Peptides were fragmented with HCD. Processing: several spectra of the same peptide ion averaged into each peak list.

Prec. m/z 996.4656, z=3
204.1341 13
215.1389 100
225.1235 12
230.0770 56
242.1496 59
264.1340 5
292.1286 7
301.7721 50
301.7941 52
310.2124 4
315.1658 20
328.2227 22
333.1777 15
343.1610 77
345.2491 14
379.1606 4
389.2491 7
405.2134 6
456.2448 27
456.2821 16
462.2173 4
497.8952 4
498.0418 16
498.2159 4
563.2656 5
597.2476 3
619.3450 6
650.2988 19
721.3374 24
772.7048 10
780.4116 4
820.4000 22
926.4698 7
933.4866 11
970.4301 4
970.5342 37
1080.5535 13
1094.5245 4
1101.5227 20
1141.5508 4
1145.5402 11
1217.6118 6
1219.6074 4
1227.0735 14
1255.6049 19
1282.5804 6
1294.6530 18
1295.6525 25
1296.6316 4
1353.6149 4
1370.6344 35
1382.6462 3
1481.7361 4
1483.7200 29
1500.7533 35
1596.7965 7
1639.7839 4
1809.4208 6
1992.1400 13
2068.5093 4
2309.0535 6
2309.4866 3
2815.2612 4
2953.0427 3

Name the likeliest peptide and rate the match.
TLLQYS(+79.97)PSSTNSQPWHFIVASTEEGK (90%); TLLQY(+79.97)SPSSTNSQPWHFIVASTEEGK (5%)
The doubt is over which residue is modified.

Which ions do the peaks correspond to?
b2+ 215.1389
y13+ 1500.7533
y13-NH3+ 1483.7200
y7+ 721.3374
y8+ 820.4000
b3+ 328.2227
y20++ 1101.5227
y3-H2O+ 315.1658
y6+ 650.2988
b4+ 456.2821
y3+ 333.1777
y10+ 1080.5535
y2+ 204.1341
y9+ 933.4866
b5+ 619.3450
int LQY 405.2134
y11+ 1217.6118
y5+ 563.2656
b8+ 970.4301
y4+ 462.2173
b3-H2O+ 310.2124
int PWHFIV 780.4116